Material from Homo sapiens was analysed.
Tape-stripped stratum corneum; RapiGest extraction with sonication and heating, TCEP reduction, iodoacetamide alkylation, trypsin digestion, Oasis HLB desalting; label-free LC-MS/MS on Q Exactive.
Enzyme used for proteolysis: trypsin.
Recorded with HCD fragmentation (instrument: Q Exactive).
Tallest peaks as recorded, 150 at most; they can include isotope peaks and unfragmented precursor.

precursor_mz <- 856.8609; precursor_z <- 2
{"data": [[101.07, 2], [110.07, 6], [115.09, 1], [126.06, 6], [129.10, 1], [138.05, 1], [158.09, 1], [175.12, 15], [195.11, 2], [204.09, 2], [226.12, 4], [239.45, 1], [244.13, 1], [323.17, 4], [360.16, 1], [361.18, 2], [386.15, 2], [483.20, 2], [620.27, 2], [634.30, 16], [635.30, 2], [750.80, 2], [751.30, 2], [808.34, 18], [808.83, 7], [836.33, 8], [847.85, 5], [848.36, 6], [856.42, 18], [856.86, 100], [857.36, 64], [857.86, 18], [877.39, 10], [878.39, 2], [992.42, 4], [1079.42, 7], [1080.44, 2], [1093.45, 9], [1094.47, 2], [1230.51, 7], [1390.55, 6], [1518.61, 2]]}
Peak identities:
175.12 y1 +R
361.18 y3 +GE
634.30 y5 +C(+57.02)L
877.39 y7 +QD
992.42 y8 +D
1093.45 y9 +T
1230.51 y10 +H
1390.55 y11 +C(+57.02)
1518.61 y12 +Q
808.34 y13++ +P
195.11 b2 +PP
323.17 b3 +Q
483.20 b4 +C(+57.02)
620.27 b5 +H
836.33 b7 +TD
1079.42 b9 +QD
158.09 y1-NH3
750.80 y12-H2O++
847.85 precursor-H2O++
848.36 precursor-NH3++
856.86 precursor++
226.12 internal PQ
386.15 internal PQC(+57.02)
101.07 imm. Q
110.07 imm. H
635.30 y5 iso1
751.30 y12-H2O++ iso1
808.83 y13++ iso1
857.36 precursor++ iso1
857.86 precursor++ iso2
878.39 y7 iso1
Best candidate: PPQC(+57.02)HTDQDC(+57.02)LGER
Reliability: 0.99
Elemental formula: C67H105N23O26S2
Bond coverage: 10 of 13
Taxon: Homo sapiens
Measured neutral mass: 1711.707 Da
Stretches of unproven order: Q8-D9, C10-L11, G12-E13